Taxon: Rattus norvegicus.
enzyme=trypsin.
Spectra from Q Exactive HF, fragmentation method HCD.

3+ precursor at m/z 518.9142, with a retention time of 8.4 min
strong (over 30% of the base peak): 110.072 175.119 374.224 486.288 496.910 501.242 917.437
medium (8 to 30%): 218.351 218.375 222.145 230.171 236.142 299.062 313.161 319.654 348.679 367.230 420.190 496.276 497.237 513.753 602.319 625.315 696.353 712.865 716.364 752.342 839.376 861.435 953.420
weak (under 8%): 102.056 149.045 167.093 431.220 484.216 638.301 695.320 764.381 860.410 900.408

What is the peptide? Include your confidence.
{"(tmt)-GSPMNSGGHPNDR": "confident"}

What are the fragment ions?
{"175.119": "y1", "501.242": "y4", "638.301": "y5", "319.654": "y5^2", "695.320": "y6", "752.342": "y7", "839.376": "y8", "420.190": "y8^2", "953.420": "y9", "374.224": "b2", "602.319": "b4", "716.364": "b5", "860.410": "b7", "917.437": "b8", "484.216": "y4-NH3", "900.408": "b8-NH3", "110.072": "imm H", "230.171": "tag ion"}

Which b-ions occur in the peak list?
b2, b4, b5, b7 and b8.

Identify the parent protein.
RCG55996 (rCG_55996, A6IAZ6), residues 784 to 796 (other genes whose proteins hold it: 1).

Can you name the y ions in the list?
y1, y4, y5, y6, y7, y8 and y9.